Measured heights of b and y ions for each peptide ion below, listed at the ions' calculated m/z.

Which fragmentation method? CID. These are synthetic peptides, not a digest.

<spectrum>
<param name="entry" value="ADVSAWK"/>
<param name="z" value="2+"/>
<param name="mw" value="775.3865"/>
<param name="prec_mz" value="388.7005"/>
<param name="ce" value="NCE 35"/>
<productMz>147.113 187.071 286.140 295.668 333.192 373.172 404.229 444.209 491.261 590.330 630.288 705.357</productMz>
<height>0.040 0.380 0.220 0.110 0.090 0.070 0.210 0.020 0.820 1.000 0.030 0.090</height>
<ann>"y1" "b2" "b3" "y5++" "y2" "b4" "y3" "b5" "y4" "y5" "b6" "y6"</ann>
</spectrum>

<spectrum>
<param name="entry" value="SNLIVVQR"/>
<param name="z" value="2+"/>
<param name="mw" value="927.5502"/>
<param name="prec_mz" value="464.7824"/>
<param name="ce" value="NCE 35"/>
<productMz>175.119 202.082 251.161 303.178 315.166 364.245 402.246 421.266 428.250 501.314 527.319 614.398 626.387 727.482 754.446</productMz>
<height>0.246 0.344 0.033 0.197 0.492 0.115 0.443 0.098 0.656 1.000 0.279 0.721 0.131 0.295 0.098</height>
<ann>"y1" "b2" "y4++" "y2" "b3" "y6++" "y3" "y7++" "b4" "y4" "b5" "y5" "b6" "y6" "b7"</ann>
</spectrum>

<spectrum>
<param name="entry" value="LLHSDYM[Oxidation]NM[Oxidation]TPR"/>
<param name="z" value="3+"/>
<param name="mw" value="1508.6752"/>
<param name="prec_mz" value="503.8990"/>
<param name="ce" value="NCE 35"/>
<productMz>175.119 227.175 260.631 272.172 317.652 364.234 365.182 373.219 391.170 438.700 451.266 472.702 495.721 520.255 530.215 566.293 569.239 573.731 619.763 634.298 642.261 698.803 729.357 876.392 990.435</productMz>
<height>0.047 0.047 0.023 0.349 0.256 0.093 0.070 0.744 0.256 0.721 0.023 0.349 0.163 0.279 0.023 0.256 0.721 0.093 0.256 1.000 0.163 0.047 0.326 0.209 0.047</height>
<ann>"y1" "b2" "y4++" "y2" "y5++" "b3" "b6++" "y3" "y6++" "b7++" "b4" "y7++" "b8++" "y4" "y8++" "b5" "b9++" "y9++" "b10++" "y5" "y10++" "y11++" "b6" "b7" "b8"</ann>
</spectrum>

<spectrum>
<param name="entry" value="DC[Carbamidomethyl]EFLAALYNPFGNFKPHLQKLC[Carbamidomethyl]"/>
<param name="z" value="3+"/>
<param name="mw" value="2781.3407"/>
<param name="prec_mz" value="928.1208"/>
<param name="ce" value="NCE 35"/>
<productMz>276.065 405.107 420.228 548.286 552.176 661.370 665.260 671.358 736.297 744.893 793.419 807.334 850.440 895.482 931.972 988.514 1024.033 1059.551 1061.496 1083.482 1116.093 1118.038 1182.068 1189.628 1197.525 1246.115 1254.149 1294.577 1302.657 1341.710 1585.831</productMz>
<height>0.020 0.050 0.020 0.010 0.070 0.020 0.080 0.030 0.110 0.020 0.260 0.150 0.330 0.100 0.010 0.590 0.910 1.000 0.060 0.050 0.490 0.050 0.010 0.290 0.010 0.030 0.200 0.020 0.030 0.010 0.010</height>
<ann>"b2" "b3" "y3" "y4" "b4" "y5" "b5" "y11++" "b6" "y12++" "y13++" "b7" "y14++" "y7" "y15++" "y16++" "y17++" "y18++" "b18++" "b9" "y19++" "b19++" "b20++" "y20++" "b10" "b21++" "y21++" "b11" "b22++" "y11" "y13"</ann>
</spectrum>

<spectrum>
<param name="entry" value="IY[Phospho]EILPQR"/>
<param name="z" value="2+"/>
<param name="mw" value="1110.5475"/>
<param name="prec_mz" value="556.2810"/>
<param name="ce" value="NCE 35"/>
<productMz>175.119 303.178 357.121 400.230 486.164 513.314 599.248 626.398 712.332 755.441 937.443 998.471</productMz>
<height>0.020 0.010 0.180 1.000 0.260 0.300 0.450 0.110 0.350 0.220 0.010 0.050</height>
<ann>"y1" "y2" "b2" "y3" "b3" "y4" "b4" "y5" "b5" "y6" "b7" "y7"</ann>
</spectrum>